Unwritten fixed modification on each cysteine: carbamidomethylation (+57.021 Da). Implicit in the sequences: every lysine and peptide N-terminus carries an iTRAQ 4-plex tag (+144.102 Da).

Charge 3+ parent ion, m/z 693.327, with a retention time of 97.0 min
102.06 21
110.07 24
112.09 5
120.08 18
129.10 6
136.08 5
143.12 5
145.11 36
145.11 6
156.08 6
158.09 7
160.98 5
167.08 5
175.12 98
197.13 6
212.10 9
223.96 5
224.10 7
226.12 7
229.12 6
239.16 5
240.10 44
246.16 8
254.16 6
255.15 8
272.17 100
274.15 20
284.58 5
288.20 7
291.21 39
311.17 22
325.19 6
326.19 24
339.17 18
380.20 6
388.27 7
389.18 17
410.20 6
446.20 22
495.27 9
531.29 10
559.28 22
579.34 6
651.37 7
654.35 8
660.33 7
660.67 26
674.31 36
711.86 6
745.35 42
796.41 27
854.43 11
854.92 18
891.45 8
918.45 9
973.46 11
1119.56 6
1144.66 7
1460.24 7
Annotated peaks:
ion	m/z
E immonium	102.06
R-NH3 immonium	112.09
cleaved tag	145.11
y1-NH3	158.09
y1	175.12
ID internal	229.12
a1	246.16
y2-H2O	254.16
y2-NH3	255.15
y2	272.17
b1	274.15
y6-H3PO4^2	326.19
b2	389.18
b3	446.20
y5-H3PO4	495.27
a4	531.29
b4	559.28
y6-H3PO4	651.37
p-H3PO4^3	660.67
b5	674.31
b6	745.35
y16-H3PO4^2	796.41
b16-H3PO4^2	854.92
b8	973.46
Peptide: EDGIDAVEVAADRPGS(ph)PR
Estimated probability: 99%
Molecular formula: C80[13C]3H137N25[15N]O34P
Monoisotopic mass: 2076.9599 Da
Share of listed intensity explained: 62%
Backbone bonds with an ion: 9 of 17
Protein match: Splicing regulator SDE2 (Sde2, Q8K1J5)
Measured neutral mass: 2076.959 Da
Residues whose order the peaks leave open: V7-E8, V9-S16

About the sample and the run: The sample under study is from Mus musculus. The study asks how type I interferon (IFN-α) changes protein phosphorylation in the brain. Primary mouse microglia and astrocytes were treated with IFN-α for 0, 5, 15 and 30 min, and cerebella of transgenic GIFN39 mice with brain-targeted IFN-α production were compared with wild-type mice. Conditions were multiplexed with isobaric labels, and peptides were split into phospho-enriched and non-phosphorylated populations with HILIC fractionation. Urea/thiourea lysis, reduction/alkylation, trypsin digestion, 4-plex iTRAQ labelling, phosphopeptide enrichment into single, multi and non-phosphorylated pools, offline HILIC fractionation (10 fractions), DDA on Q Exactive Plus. Conditions of this sample: material: primary astrocytes; extract: singly phosphorylated peptides; fraction: 2. enzyme=trypsin.